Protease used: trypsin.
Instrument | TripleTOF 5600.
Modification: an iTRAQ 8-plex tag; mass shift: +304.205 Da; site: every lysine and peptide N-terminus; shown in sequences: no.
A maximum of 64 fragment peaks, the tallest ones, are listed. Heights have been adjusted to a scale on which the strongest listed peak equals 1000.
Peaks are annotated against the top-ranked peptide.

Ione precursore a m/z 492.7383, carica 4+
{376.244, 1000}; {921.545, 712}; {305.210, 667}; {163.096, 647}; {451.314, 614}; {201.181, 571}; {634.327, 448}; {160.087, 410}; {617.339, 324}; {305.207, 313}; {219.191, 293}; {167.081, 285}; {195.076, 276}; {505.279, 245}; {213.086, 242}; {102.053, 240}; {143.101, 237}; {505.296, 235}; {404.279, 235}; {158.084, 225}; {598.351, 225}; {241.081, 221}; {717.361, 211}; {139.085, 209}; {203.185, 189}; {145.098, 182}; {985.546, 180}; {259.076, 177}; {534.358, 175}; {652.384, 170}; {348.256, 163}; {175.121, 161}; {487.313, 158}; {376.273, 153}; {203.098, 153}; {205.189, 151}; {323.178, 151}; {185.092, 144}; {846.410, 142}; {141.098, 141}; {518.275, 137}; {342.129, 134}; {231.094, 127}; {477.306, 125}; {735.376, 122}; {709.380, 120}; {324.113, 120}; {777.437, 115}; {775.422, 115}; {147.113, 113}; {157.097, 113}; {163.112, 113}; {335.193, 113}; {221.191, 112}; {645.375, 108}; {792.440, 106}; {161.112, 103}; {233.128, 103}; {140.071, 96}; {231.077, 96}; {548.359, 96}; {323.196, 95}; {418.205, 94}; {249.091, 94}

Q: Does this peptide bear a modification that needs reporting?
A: Yes, modified as follows: oxidation on M6 and oxidation on M10.

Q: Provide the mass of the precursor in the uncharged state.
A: 1966.924 Da. Working: subtract the proton mass 1.00728 from the m/z, then multiply by 4.

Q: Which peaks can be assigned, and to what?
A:
102.053 E immonium
305.210 intact tag
348.256 a1
376.244 b1
451.314 y1
477.306 a2
505.296 b2
598.351 y2
634.327 b3
709.380 y3-H2O
717.361 b4-H2O
735.376 b4
846.410 b5-H2O

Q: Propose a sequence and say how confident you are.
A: AEETEM[+15.9949]TEEM[+15.9949]K
Assignment confidence: 99%

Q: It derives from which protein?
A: Phosphoenolpyruvate synthase (TEU_06000, A0A097QTV2), residues 343 to 353.